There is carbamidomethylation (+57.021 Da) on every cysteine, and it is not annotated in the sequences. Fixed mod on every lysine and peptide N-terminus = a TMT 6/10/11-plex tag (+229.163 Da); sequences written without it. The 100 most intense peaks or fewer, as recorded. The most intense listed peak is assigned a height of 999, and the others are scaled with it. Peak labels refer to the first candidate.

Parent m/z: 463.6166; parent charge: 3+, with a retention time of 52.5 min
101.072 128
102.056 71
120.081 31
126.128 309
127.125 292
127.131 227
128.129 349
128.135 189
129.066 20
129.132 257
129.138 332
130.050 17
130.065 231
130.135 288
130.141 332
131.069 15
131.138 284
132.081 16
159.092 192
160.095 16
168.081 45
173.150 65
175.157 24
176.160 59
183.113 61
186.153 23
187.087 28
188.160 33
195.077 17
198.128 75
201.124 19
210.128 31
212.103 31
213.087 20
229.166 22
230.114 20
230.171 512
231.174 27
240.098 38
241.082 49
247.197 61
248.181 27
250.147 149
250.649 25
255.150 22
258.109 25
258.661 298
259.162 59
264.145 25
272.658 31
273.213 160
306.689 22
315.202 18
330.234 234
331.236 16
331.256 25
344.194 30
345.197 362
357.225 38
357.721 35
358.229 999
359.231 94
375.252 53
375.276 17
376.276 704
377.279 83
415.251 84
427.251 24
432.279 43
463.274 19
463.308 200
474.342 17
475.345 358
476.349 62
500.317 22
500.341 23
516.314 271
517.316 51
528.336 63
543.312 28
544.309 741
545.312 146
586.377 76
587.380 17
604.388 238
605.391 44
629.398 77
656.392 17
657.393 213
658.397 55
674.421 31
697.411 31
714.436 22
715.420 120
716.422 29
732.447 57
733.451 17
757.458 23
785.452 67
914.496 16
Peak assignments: 376.276 -> y1+; 475.345 -> y2+; 604.388 -> y3+; 732.447 -> y4+; 516.314 -> y6++; 358.229 -> b1+; 544.309 -> b2+; 657.393 -> b3+; 785.452 -> b4+; 914.496 -> b5+; 586.377 -> y3-H2O+; 714.436 -> y4-H2O+; 715.420 -> y4-NH3+; 357.721 -> y4-H2O++; 330.234 -> a1+; 629.398 -> a3+; 757.458 -> a4+; 230.114 -> internal-QE-CO; 240.098 -> internal-QE-H2O; 258.109 -> internal-QE; 101.072 -> imm. Q; 102.056 -> imm. E; 159.092 -> imm. W; 230.171 -> cleaved tag; 126.128 -> reporter; 127.125 -> reporter; 127.131 -> reporter; 128.129 -> reporter; 128.135 -> reporter; 129.132 -> reporter; 129.138 -> reporter; 130.135 -> reporter; 130.141 -> reporter; 131.138 -> reporter; 160.095 -> imm. W iso1; 231.174 -> cleaved tag iso1; 331.236 -> a1+ iso1; 359.231 -> b1+ iso1; 377.279 -> y1+ iso1; 476.349 -> y2+ iso1; 545.312 -> b2+ iso1; 587.380 -> y3-H2O+ iso1; 605.391 -> y3+ iso1; 658.397 -> b3+ iso1; 716.422 -> y4-NH3+ iso1; 733.451 -> y4+ iso1
Proposed peptide: QWLQEVK
Certainty: near certain
Modifications: only the fixed ones | Calculated monoisotopic mass: 1387.8229 Da | Matched intensity: 74% | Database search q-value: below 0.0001 | From protein: Aspartate aminotransferase, mitochondrial (Got2, P05202) | Position in protein: 339-345 | Neutral mass: 1387.828 Da | Residues whose order the peaks leave open: none

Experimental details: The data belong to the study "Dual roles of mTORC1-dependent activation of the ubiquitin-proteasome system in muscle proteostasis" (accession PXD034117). Sample organism: Mus musculus. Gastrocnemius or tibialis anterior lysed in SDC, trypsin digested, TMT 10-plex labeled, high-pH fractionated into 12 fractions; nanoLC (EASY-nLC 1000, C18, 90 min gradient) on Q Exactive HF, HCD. Recorded for this sample: material: skeletal muscle. The digesting enzyme was trypsin. The experiment used Q Exactive HF as its mass spectrometer.